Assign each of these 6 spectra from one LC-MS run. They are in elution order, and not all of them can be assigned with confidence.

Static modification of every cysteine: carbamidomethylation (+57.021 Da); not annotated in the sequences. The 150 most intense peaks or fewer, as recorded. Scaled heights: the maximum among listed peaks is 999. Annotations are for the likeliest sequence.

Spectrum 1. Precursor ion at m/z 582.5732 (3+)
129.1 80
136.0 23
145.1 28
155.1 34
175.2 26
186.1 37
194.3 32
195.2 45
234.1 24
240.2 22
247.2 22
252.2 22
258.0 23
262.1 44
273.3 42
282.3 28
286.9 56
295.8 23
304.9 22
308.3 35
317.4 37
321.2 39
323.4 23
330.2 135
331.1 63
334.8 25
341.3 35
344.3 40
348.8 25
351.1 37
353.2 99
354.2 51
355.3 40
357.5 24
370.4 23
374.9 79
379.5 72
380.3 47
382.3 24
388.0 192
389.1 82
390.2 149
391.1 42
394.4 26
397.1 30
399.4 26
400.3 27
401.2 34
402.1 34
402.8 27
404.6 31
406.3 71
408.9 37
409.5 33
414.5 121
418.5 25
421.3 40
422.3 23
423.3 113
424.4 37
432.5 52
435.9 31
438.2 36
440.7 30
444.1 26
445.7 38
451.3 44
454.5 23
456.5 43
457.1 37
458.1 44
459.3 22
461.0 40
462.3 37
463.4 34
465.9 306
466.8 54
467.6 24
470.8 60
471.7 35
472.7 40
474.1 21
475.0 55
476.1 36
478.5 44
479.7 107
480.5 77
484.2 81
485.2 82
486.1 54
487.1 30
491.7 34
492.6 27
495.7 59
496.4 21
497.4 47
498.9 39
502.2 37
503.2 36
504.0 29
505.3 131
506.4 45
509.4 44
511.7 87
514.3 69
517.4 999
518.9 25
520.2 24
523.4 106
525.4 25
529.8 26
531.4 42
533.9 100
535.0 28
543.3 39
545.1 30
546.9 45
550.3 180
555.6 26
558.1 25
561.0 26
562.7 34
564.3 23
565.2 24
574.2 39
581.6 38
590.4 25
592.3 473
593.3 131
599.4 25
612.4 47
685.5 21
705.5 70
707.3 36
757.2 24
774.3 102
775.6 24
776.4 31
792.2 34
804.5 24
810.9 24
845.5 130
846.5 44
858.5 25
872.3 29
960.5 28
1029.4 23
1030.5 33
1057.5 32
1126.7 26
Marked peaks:
592.3: y5
388.0: y7-H3PO4(2+)
550.3: precursor-H3PO4(3+)
390.2: y3
505.3: y4
593.3: y5 13C
845.5: y8-H3PO4
423.3: y8-H3PO4(2+)
774.3: y7-H3PO4
406.3: b4-H3PO4
195.2: b2
506.4: y4 13C
846.5: y8-H3PO4 13C
391.1: y3 13C
872.3: y7
175.2: y1
590.4: b6-H3PO4
Proposed peptides:
1) HGKT[+79.9663]PSDAS[+79.9663]ISDQSR	55%
2) HGKTPS[+79.9663]DAS[+79.9663]ISDQSR	25%
3) HGKT[+79.9663]PSDASIS[+79.9663]DQSR	10%
The doubt is over which residue is modified.

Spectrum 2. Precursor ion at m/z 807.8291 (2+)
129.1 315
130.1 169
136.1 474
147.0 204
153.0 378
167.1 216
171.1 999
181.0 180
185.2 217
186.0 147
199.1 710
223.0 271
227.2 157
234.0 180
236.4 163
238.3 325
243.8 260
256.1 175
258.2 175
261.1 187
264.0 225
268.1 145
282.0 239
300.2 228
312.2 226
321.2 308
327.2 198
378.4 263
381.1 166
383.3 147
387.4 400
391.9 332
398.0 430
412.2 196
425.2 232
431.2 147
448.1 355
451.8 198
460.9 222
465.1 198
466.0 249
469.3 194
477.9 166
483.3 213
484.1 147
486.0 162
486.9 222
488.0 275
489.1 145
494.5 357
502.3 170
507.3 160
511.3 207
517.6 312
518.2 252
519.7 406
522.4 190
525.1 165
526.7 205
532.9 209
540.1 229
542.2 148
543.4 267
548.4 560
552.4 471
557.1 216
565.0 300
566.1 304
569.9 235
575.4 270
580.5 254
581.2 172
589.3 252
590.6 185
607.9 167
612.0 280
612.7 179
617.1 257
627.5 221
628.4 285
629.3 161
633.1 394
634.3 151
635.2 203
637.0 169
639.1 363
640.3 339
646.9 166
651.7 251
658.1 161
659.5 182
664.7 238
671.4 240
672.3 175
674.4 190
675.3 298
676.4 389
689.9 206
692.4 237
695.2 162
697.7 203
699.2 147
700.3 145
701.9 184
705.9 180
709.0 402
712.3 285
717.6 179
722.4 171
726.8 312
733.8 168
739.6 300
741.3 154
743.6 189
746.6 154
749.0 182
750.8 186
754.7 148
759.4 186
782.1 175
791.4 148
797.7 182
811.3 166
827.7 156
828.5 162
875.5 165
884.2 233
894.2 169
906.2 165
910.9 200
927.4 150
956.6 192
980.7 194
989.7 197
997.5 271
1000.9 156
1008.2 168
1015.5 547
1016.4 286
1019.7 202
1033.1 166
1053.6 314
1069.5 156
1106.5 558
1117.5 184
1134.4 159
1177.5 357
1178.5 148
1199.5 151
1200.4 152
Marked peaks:
171.1: a2
199.1: b2
1015.5: y10-H3PO4
552.4: y6
709.0: y13(2+)
129.1: y1-H2O
321.2: y3
1016.4: y10-H3PO4 13C
712.3: y7
378.4: y4
589.3: b6
300.2: b3
147.0: y1
465.1: y5
181.0: b2-H2O
234.0: y2
502.3: b5
Proposed peptides:
1) TPTTTSS[+79.9663]FCSSGSSK	65%
2) TPTTTS[+79.9663]SFCSSGSSK	20%
3) TPTT[+79.9663]TSSFCSSGSSK	5%
The doubt is over which residue is modified.

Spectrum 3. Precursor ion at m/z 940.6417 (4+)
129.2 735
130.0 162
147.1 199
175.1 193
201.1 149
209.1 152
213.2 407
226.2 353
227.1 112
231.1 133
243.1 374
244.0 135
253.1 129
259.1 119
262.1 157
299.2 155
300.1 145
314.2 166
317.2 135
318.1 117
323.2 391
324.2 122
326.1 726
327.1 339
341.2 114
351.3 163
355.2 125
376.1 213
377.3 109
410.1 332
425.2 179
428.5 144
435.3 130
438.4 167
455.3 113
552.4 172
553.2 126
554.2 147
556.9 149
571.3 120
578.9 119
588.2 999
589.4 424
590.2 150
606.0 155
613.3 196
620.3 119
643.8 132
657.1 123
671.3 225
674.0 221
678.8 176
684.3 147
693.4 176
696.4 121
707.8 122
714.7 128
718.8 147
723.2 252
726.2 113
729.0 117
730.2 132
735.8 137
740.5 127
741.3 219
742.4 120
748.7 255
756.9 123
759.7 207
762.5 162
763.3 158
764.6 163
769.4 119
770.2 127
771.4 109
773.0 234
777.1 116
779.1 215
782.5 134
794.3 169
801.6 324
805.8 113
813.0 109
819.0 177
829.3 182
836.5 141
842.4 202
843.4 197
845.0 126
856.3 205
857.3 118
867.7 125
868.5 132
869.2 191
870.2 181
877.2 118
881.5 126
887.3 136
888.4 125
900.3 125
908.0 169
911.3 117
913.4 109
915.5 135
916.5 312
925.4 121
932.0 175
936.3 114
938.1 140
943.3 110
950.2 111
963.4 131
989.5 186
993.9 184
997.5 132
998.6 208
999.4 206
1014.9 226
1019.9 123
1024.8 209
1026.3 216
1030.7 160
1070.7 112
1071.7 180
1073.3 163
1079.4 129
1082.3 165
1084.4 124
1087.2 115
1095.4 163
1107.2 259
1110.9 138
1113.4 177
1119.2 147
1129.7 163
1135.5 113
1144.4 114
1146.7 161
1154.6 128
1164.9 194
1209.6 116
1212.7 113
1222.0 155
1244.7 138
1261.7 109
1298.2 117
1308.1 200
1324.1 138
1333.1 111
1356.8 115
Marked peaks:
588.2: y5
129.2: y1-H2O
589.4: y5 13C
801.6: y20(3+)
916.5: precursor-H3PO4(4+)
671.3: y6-H3PO4
376.1: y3
998.6: b9
856.3: y7
147.1: y1
175.1: a2
993.9: b17(2+)
1113.4: y9
262.1: y2
1324.1: b23(2+)
887.3: y8-H3PO4 or y15(2+)
317.2: b3
770.2: b7
769.4: y6
857.3: y7 13C
1209.6: b21(2+)
Proposed peptides:
1) SDNKPDIVEEETEENKEDDSNNDKEST[+79.9663]PDNDK	70%
2) SDNKPDIVEEETEENKEDDSNNDKES[+79.9663]TPDNDK	25%
The doubt is over which residue is modified.

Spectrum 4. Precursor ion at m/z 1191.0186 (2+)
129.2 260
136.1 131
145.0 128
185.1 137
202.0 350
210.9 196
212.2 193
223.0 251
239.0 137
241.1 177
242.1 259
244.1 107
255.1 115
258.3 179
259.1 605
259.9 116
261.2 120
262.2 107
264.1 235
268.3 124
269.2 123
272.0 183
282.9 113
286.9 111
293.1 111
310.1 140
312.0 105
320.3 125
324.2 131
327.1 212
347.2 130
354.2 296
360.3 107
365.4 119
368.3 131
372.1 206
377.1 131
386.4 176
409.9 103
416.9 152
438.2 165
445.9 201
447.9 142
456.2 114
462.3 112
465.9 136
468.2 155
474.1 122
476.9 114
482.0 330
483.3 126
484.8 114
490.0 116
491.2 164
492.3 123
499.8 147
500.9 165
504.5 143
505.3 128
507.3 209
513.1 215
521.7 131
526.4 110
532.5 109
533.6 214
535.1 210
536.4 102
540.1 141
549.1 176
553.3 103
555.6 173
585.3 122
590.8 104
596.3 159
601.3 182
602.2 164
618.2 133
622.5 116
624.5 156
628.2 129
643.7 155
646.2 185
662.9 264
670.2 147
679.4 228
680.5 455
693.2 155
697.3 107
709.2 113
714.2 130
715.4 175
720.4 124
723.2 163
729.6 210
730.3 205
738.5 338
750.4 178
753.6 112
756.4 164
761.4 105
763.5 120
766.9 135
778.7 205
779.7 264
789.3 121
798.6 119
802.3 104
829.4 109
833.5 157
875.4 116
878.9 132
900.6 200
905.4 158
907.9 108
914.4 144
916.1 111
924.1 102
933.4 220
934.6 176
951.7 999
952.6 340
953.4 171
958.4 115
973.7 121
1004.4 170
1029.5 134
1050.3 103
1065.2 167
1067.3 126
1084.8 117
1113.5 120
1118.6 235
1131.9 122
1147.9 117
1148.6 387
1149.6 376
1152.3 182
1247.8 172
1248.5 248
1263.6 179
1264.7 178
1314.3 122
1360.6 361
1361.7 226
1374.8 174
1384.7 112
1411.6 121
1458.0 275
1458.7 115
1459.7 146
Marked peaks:
951.7: y9
259.1: b3
680.5: y6
1148.6: y11-H3PO4
1360.6: y13-H3PO4
202.0: b2
952.6: y9 13C
1118.6: y10
1263.6: b11 or y12-H3PO4
241.1: b3-H2O
185.1: b2-NH3
136.1: immonium Y
483.3: b5-NH3
1458.7: y13
Proposed peptides:
1) NSGLQYYPPDQS[+79.9663]PSSSFSSPR	90%
Error: +9.1 ppm
Order not fixed by the main ion series: N1-S2, L4-P8, P9-Q11, P13-S15, S16-R21

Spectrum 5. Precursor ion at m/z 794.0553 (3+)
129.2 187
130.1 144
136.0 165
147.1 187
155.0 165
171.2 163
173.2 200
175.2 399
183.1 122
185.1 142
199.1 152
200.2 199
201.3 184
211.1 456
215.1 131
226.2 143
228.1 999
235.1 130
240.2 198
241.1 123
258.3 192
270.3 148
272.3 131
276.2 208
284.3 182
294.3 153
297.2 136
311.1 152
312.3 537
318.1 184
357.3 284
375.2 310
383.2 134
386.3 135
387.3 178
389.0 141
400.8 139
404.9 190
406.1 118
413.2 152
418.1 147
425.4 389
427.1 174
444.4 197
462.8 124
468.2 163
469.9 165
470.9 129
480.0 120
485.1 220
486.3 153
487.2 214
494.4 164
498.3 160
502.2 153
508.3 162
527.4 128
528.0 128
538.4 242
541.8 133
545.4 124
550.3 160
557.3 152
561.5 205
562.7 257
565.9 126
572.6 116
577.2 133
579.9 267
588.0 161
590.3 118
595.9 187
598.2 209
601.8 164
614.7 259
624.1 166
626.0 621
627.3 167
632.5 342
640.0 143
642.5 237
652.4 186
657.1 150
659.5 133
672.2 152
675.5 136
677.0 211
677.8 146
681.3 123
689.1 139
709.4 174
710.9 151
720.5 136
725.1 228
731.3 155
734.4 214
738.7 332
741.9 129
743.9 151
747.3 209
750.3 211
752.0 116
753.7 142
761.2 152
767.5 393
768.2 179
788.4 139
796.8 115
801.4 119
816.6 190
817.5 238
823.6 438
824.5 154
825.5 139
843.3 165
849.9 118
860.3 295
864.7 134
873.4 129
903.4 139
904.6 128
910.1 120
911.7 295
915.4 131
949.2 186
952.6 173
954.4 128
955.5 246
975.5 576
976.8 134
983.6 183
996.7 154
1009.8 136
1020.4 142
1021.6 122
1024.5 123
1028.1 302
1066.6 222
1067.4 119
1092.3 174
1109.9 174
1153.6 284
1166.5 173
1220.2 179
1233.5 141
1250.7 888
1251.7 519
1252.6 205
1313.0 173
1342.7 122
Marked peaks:
228.1: b2
1250.7: y11
626.0: y11(2+)
312.3: y2
1251.7: y11 13C
211.1: b2-NH3
823.6: y7
175.2: y1
767.5: y14-H3PO4(2+)
425.4: y3
375.2: b3
1028.1: y19-H3PO4(2+)
1153.6: y10
357.3: b3-H2O
538.4: y4
1066.6: y9
200.2: a2
816.6: y14(2+)
652.4: y5
952.6: y8
824.5: y7 13C
Proposed peptides:
1) VQFSTSVLST[+79.9663]PSNEGNNLIHR	60%
2) VQFSTSVLS[+79.9663]TPSNEGNNLIHR	35%
The doubt is over which residue is modified.

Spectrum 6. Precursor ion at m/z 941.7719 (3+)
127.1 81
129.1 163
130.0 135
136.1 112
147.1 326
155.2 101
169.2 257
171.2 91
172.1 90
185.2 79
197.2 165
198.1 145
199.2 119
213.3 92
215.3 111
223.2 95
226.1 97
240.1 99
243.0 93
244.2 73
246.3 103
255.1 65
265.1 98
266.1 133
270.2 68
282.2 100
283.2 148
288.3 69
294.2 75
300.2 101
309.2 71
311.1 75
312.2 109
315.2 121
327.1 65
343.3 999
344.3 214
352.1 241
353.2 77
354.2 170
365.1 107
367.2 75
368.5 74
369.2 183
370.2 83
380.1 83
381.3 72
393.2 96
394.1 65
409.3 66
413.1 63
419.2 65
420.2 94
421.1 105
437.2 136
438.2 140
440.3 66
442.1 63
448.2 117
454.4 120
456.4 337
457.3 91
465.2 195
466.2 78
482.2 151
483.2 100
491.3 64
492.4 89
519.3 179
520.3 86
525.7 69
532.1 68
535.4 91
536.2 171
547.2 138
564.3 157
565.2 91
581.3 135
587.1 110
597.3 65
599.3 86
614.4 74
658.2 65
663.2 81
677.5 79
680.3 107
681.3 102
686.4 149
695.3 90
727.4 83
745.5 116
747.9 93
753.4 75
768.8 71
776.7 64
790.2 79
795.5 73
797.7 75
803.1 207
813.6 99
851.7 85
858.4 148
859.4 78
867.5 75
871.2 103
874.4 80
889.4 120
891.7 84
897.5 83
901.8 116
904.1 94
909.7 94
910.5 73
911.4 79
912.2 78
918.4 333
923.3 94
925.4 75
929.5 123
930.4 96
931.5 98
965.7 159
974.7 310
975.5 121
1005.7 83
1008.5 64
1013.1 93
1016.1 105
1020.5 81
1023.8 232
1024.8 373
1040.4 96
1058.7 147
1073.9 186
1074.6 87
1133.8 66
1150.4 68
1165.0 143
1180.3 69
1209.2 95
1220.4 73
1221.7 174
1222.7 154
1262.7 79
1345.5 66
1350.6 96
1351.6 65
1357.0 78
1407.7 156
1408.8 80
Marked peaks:
343.3: y3
456.4: y4
147.1: y1
803.1: y14-H3PO4(2+)
369.2: b4-H2O
1221.7: y10
129.1: y1-H2O
1407.7: y12
1222.7: y10 13C
482.2: b5-H2O
686.4: y6
283.2: b3-NH3
1058.7: y9
581.3: b6-H2O
929.5: y8
136.1: immonium Y
246.3: y2
300.2: b3
1350.6: y11
457.3: y4 13C
1020.5: b18-H3PO4(2+)
1408.8: y12 13C
1262.7: y21(2+)
867.5: y15-H3PO4(2+)
1351.6: y11 13C
Proposed peptides:
1) GNQSLVVLT[+79.9663]ES[+79.9663]KGEYENETELPVK	70%
2) GNQS[+79.9663]LVVLTES[+79.9663]KGEYENETELPVK	25%
The doubt is over which residue is modified.

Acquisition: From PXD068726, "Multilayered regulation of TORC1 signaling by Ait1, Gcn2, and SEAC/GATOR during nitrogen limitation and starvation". Organism(s): Saccharomyces cerevisiae. The study examines how the TORC1 regulators Ait1, Gcn2 and SEAC/GATOR tune TORC1 signalling in budding yeast as cells shift from glutamine to proline medium and then to complete nitrogen starvation. Phosphoproteomics, with total protein measured from the enrichment flow-through, is compared across mutant strains and nitrogen conditions. Digestion of the proteins employed trypsin. Instrument | Orbitrap Fusion Lumos. Fragment masses are of low resolution, good to about 0.5 m/z.